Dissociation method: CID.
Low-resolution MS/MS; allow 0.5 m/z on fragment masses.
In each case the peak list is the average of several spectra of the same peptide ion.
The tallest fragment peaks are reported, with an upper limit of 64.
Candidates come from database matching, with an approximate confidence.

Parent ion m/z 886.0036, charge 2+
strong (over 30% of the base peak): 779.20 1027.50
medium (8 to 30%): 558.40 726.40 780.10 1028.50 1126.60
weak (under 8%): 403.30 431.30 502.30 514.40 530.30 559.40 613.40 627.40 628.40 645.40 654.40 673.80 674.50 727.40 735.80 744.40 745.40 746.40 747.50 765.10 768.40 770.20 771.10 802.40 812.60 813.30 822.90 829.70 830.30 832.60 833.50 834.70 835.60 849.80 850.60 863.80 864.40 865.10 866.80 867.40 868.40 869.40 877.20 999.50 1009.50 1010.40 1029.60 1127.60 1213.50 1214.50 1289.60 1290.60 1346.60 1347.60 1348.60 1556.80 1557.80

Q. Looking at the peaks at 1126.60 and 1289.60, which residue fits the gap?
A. For a gap of 163.00, the match is tyrosine (Y), with residue mass 163.06.

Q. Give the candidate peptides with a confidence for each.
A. LTPIGYVPKEDALNLK - firm, 99%

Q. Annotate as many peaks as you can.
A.
514.40  y9++
558.40  y5
559.40  y5 isotope
627.40  b6-H2O
628.40  b6-H2O isotope
673.80  y12++
726.40  b7-H2O
727.40  b7-H2O isotope
744.40  b7
745.40  b7 isotope
779.20  y14++
802.40  y7
829.70  y15++
1009.50  y9-H2O
1010.40  y9-NH3
1027.50  y9
1028.50  y9 isotope
1126.60  y10
1127.60  y10 isotope
1213.50  b11
1214.50  b11 isotope
1289.60  y11
1290.60  y11 isotope
1346.60  y12
1347.60  y12 isotope

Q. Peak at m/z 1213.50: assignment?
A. m/z 1213.50 is assigned as b11, that is, the first 11 residues (LTPIGYVPKED), charge 1+.

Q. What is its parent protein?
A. Phosphoenolpyruvate carboxykinase, cytosolic [GTP] (Pck1, P07379), residues 552 to 567.